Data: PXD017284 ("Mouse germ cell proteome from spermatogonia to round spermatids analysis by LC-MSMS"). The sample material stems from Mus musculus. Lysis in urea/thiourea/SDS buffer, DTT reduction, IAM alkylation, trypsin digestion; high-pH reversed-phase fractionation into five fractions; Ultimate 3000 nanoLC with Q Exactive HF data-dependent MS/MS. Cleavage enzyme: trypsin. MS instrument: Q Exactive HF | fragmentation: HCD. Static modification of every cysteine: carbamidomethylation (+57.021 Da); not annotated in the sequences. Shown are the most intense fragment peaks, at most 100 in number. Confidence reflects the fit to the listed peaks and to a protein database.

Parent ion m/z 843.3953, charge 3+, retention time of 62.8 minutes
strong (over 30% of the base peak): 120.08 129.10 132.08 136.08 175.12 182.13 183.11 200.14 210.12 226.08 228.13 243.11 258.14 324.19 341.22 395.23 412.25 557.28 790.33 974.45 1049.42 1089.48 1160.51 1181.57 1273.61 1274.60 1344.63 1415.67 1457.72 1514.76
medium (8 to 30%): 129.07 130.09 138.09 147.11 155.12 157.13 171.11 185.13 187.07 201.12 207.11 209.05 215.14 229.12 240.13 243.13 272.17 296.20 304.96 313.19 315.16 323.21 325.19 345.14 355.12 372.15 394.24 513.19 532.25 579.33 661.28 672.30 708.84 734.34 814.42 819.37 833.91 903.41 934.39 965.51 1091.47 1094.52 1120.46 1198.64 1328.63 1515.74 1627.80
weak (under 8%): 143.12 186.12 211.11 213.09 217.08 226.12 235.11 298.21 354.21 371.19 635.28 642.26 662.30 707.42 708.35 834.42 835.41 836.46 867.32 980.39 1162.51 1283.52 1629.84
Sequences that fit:
* NQEQGDSAALVSFSEEEKYQLR [0.99]
Elemental formula: C107H166N30O41
Calculated monoisotopic mass: 2527.1827 Da
Mass error: -7.4 ppm
Cleavages seen: 12 of 21
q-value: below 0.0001
Protein's organism: Mus musculus
Precursor neutral mass: 2527.164 Da
Order not shown by the fragments: N1-Q2, Q4-A9, S14-E15, Y19-L21
Fragment assignments:
- imm F, 120.08
- imm Y, 136.08
- y1, 175.12
- b2-NH3, 226.08
- b2, 243.11
- int DSAA, 345.14
- y5(2+), 354.21
- b3-NH3, 355.12
- b3, 372.15
- y4, 579.33
- y5, 707.42
- y11(2+), 708.35
- y13(2+), 814.42
- y6, 836.46
- y7, 965.51
- y9, 1181.57
- y10, 1328.63
- y11, 1415.67
- y12, 1514.76
- y13, 1627.80
Likely interfering peptide: QVIALADAIEENQDR [z=2] - b2 228.13, b3 341.22, b4 412.25, y4 532.25, y6 790.33, y7 903.41, y8 974.45, y9 1089.48, y10 1160.51, y12 1344.63, y13 1457.72